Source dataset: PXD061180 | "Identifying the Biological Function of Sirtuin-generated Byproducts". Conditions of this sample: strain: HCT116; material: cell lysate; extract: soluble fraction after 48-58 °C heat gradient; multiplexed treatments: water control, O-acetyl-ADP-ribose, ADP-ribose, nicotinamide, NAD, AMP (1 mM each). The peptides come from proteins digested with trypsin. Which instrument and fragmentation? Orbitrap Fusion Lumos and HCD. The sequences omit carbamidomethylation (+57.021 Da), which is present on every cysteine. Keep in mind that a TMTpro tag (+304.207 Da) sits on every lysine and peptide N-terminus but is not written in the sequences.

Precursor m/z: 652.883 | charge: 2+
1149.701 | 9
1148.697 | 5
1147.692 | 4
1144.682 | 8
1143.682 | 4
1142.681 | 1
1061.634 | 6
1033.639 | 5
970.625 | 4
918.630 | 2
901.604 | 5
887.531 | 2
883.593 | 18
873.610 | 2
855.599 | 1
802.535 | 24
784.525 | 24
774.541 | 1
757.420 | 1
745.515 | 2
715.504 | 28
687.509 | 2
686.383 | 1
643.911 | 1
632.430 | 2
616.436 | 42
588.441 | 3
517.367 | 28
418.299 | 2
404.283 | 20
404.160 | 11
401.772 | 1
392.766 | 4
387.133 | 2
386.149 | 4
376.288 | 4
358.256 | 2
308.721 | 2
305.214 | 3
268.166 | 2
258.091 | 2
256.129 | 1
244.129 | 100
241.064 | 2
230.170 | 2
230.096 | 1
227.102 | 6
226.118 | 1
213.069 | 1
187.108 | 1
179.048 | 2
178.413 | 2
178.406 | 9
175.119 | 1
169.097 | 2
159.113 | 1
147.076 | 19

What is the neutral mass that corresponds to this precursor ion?
In daltons, 1303.751, from (m/z − 1.00728) × 2.

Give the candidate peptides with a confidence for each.
VLVVSVCPQ, probability 0.99

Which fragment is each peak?
y1 = 147.076, internal VS-CO = 159.113, internal VS-H2O = 169.097, internal VS = 187.108, y2-H2O = 226.118, y2-NH3 = 227.102, internal CP-CO = 230.096, y2 = 244.129, internal CP = 258.091, intact tag = 305.214, a1 = 376.288, y3-H2O = 386.149, y3-NH3 = 387.133, y3 = 404.160, b1 = 404.283, b2 = 517.367, a3 = 588.441, b3 = 616.436, a4 = 687.509, b4 = 715.504, a5 = 774.541, b5-H2O = 784.525, b5 = 802.535, a6 = 873.610, b6-H2O = 883.593, b6 = 901.604, a7 = 1033.639, b7 = 1061.634